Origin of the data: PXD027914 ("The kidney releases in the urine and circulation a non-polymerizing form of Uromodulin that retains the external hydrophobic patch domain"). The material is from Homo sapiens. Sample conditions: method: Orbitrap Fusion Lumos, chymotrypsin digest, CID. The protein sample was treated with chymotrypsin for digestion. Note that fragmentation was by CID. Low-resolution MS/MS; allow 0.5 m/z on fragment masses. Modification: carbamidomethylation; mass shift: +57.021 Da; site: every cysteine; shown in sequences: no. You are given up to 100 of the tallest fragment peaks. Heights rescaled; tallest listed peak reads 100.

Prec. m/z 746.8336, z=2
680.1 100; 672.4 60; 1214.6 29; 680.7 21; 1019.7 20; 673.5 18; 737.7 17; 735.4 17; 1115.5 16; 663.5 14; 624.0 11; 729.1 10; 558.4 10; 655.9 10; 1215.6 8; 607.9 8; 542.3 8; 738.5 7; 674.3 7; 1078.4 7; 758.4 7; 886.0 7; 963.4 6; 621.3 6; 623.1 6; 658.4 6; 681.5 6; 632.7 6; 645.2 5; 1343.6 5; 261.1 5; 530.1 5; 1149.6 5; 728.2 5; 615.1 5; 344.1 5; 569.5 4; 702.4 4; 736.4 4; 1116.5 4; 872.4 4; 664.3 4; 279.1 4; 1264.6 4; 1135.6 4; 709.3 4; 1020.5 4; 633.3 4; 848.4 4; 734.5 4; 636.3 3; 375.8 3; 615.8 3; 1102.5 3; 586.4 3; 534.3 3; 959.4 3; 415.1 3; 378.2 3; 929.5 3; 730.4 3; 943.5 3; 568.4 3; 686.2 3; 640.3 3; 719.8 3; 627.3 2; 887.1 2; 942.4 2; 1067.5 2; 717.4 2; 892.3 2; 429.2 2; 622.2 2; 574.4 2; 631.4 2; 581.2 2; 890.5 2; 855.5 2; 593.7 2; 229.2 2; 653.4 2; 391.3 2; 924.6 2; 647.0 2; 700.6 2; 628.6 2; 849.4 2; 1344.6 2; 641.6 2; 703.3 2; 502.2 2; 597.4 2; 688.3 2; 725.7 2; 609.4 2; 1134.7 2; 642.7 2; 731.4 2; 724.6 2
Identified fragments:
* 279.1 = y(2) +EM
* 378.2 = y(3) +V
* 534.3 = y(4) +R
* 621.3 = y(5) +S
* 735.4 = y(6) +N
* 848.4 = y(7) +I
* 963.4 = y(8) +D
* 1078.4 = y(9) +D
* 1149.6 = y(10) +A
* 1264.6 = y(11) +D
* 229.2 = b(2) +DL
* 344.1 = b(3) +D
* 415.1 = b(4) +A
* 530.1 = b(5) +D
* 645.2 = b(6) +D
* 758.4 = b(7) +I
* 872.4 = b(8) +N
* 959.4 = b(9) +S
* 1115.5 = b(10) +R
* 558.4 = b(10)(2+)
* 1214.6 = b(11) +V
* 607.9 = b(11)(2+)
* 1343.6 = b(12) +E
* 672.4 = b(12)(2+)
* 261.1 = y(2)-18
* 624.0 = y(11)-18(2+)
* 942.4 = b(9)-17
* 663.5 = b(12)-18(2+)
* 502.2 = a(5)
* 737.7 = p-18(2+)
* 622.2 = y(5)+i
* 736.4 = y(6)+i
* 849.4 = y(7)+i
* 1116.5 = b(10)+i
* 1215.6 = b(11)+i
* 1344.6 = b(12)+i
Likeliest peptide: DLDADDINSRVEM, confident
PTMs: none
Theoretical neutral mass: 1491.6511 Da
Matched intensity: 45%
Backbone bonds with an ion: 11 of 12
Protein match: Aquaporin-1 (AQP1, P29972)
Taxon: Homo sapiens
Order taken from the database: D1-L2